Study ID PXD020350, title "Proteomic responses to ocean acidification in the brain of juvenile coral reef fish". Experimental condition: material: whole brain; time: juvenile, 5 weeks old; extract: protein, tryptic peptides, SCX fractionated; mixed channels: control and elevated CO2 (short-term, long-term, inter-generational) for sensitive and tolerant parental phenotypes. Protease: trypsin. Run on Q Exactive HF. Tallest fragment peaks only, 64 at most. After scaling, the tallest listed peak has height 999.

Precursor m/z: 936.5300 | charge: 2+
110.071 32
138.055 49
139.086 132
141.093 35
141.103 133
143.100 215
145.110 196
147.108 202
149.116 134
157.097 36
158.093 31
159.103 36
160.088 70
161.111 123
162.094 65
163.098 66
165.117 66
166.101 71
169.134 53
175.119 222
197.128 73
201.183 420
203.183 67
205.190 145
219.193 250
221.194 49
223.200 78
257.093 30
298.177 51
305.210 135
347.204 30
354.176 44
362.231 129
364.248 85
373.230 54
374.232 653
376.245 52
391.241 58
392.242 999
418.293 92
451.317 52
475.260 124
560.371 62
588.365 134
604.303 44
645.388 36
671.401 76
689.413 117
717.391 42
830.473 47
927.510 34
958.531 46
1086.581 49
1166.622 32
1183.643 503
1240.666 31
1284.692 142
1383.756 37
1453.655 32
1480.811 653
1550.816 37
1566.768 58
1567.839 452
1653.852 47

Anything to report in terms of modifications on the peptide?
Affirmative: an iTRAQ 8-plex tag on the N-terminus.

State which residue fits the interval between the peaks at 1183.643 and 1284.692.
It works out to 101.049, which fits threonine (T) (residue mass 101.048).

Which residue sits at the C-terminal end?
R = arginine.

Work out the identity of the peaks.
| m/z | ion |
|---|---|
| 175.119 | y1+ |
| 347.204 | y3+ |
| 475.260 | y4+ |
| 604.303 | y5+ |
| 717.391 | y6+ |
| 830.473 | y7+ |
| 958.531 | y8+ |
| 1086.581 | y10+ |
| 1183.643 | y11+ |
| 1284.692 | y12+ |
| 1383.756 | y13+ |
| 1480.811 | y14+ |
| 392.242 | b1+ |
| 588.365 | b3+ |
| 689.413 | b4+ |
| 158.093 | y1-NH3+ |
| 1166.622 | y11-NH3+ |
| 671.401 | b4-H2O+ |
| 364.248 | a1+ |
| 560.371 | a3+ |
| 169.134 | PV-CO internal |
| 197.128 | PV internal |
| 298.177 | PVT internal |
| 354.176 | PGAQ internal |
| 305.210 | tag ion |

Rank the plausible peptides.
(itraq8)-SPVTPGAQLLEQTAR, 99%

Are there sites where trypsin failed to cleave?
Zero missed sites.

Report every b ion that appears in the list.
b1, b3 and b4.

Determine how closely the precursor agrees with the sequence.
Theoretical m/z = 936.5282, thus error = +1.9 ppm.